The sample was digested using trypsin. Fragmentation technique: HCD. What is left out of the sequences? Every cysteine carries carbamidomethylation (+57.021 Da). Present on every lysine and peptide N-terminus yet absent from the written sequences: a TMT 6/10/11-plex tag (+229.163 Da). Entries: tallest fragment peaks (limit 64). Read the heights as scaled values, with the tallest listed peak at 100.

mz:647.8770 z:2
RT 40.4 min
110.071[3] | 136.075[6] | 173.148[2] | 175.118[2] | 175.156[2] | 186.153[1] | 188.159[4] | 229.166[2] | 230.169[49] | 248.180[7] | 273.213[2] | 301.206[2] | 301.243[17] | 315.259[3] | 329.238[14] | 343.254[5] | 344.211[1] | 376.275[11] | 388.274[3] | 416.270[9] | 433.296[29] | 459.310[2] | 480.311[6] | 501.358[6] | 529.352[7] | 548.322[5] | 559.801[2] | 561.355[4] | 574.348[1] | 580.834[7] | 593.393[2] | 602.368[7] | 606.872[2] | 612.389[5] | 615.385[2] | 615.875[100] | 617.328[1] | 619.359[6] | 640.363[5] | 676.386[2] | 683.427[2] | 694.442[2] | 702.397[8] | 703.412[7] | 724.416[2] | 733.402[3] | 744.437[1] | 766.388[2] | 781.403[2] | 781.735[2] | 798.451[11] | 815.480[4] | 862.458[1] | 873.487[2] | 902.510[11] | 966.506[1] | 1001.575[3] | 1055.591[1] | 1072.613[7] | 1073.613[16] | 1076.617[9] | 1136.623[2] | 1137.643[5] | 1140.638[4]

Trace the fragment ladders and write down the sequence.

The precursor's neutral mass is 1293.739 Da, given m/z 647.8770 and charge 2+.

Starting from water plus a proton (19.018), the y series reads from the C-terminus:
y1 376.275: +357.257 = K(+229.16)
y2 433.296: +57.021 = G
y3 548.322: +115.026 = D
y4 619.359: +71.037 = A
y5 766.388: +147.029 = M(+15.99)
y7 966.506: +200.118 = a mass that would fit L/I + S, or T + V
The whole peptide (MH+) lies 328.24 above the last y ion, matching V with the terminal +229.16

Reading the b ions from the N-terminus, with a proton (1.007) as the start:
b1 329.238: +328.231 = V with the terminal +229.16
b2 416.270: +87.032 = S
b3 529.352: +113.082 = L/I
b4 676.386: +147.034 = M(+15.99)
b(n) 862.458: +186.072 = a mass that would fit W, or A + D, or E + G
The last b ion falls 414.28 short of MH+ minus water, which corresponds to a mass that would fit G + K(+229.16)

The assignment is VSLM[Oxidation]ADGK, and calculation gives its mass as 1293.737 Da. The masses do not tell L from I, so that choice is not read from the ladders.

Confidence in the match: confident, 99%
Matched peaks: 376.28: y1 | 433.30: y2 | 548.32: y3 | 619.36: y4 | 766.39: y5 | 966.51: y7 | 329.24: b1 | 416.27: b2 | 529.35: b3 | 676.39: b4 | 862.46: b6 | 702.40: y5-CH4SO | 815.48: y6-CH4SO | 902.51: y7-CH4SO | 612.39: b4-CH4SO | 683.43: b5-CH4SO | 798.45: b6-CH4SO | 301.24: a1 | 388.27: a2 | 501.36: a3 | 615.88: precursor-CH4SO 2+ | 230.17: tag ion